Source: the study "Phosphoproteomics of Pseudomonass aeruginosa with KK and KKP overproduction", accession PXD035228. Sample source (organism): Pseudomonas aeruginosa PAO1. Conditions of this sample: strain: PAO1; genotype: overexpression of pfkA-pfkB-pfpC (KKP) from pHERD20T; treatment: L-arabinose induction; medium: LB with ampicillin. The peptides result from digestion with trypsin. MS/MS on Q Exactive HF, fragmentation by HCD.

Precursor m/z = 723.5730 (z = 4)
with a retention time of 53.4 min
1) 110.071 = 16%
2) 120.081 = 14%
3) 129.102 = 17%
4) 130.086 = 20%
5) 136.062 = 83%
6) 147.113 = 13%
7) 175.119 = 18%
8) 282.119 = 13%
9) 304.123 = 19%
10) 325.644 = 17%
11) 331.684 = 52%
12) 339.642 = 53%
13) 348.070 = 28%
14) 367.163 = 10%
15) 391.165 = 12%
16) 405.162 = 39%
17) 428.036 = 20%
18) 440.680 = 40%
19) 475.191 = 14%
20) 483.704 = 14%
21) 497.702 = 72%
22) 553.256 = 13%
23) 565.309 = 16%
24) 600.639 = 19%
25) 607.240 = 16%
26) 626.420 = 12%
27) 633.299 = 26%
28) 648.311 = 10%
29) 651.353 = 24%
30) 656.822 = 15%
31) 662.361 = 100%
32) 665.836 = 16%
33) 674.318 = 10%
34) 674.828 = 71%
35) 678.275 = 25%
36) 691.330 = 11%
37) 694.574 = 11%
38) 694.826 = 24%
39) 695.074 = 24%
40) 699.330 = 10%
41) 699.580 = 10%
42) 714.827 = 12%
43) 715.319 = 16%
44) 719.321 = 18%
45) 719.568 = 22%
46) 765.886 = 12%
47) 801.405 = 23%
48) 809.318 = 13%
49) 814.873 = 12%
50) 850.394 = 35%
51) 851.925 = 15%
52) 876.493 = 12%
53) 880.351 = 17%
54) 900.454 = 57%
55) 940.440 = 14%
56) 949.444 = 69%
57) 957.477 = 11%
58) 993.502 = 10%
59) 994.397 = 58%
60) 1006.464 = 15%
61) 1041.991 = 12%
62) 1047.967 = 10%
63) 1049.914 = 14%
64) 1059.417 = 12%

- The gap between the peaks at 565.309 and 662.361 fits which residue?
  The gap amounts to 97.052; the matching residue is proline (P) at residue mass 97.053.

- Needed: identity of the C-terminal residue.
  R (arginine).

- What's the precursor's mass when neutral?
  2890.263 Da, where the mass equals 4 times (m/z − 1.00728).

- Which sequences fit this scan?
  SGHMGHAMANPTANDT[Phospho]RADTLPSGFVR (prob. 95%)

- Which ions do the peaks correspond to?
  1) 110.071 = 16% imm(H)
2) 120.081 = 14% imm(F)
3) 129.102 = 17% unassigned
4) 130.086 = 20% unassigned
5) 136.062 = 83% unassigned
6) 147.113 = 13% unassigned
7) 175.119 = 18% y1
8) 282.119 = 13% b3
9) 304.123 = 19% b6++
10) 325.644 = 17% unassigned
11) 331.684 = 52% y6++
12) 339.642 = 53% b7++
13) 348.070 = 28% unassigned
14) 367.163 = 10% unassigned
15) 391.165 = 12% unassigned
16) 405.162 = 39% b8++
17) 428.036 = 20% unassigned
18) 440.680 = 40% b9++
19) 475.191 = 14% unassigned
20) 483.704 = 14% unassigned
21) 497.702 = 72% b10++
22) 553.256 = 13% unassigned
23) 565.309 = 16% y5
24) 600.639 = 19% unassigned
25) 607.240 = 16% b6
26) 626.420 = 12% unassigned
27) 633.299 = 26% y17+++
28) 648.311 = 10% unassigned
29) 651.353 = 24% y12-H3PO4++
30) 656.822 = 15% unassigned
31) 662.361 = 100% y6
32) 665.836 = 16% unassigned
33) 674.318 = 10% unassigned
34) 674.828 = 71% unassigned
35) 678.275 = 25% b7
36) 691.330 = 11% y12-H2O++
37) 694.574 = 11% unassigned
38) 694.826 = 24% unassigned
39) 695.074 = 24% unassigned
40) 699.330 = 10% unassigned
41) 699.580 = 10% unassigned
42) 714.827 = 12% unassigned
43) 715.319 = 16% unassigned
44) 719.321 = 18% precursor-NH3++++
45) 719.568 = 22% precursor-NH3++++ 13C
46) 765.886 = 12% y14-H3PO4++
47) 801.405 = 23% y15-H3PO4++
48) 809.318 = 13% b8
49) 814.873 = 12% y14++
50) 850.394 = 35% y15++
51) 851.925 = 15% y16-H3PO4++
52) 876.493 = 12% y8
53) 880.351 = 17% b9
54) 900.454 = 57% y17-H3PO4++
55) 940.440 = 14% y17-H2O++
56) 949.444 = 69% y17++
57) 957.477 = 11% y18-H3PO4++
58) 993.502 = 10% unassigned
59) 994.397 = 58% b10
60) 1006.464 = 15% y18++
61) 1041.991 = 12% y19++
62) 1047.967 = 10% unassigned
63) 1049.914 = 14% b20-H2O++
64) 1059.417 = 12% unassigned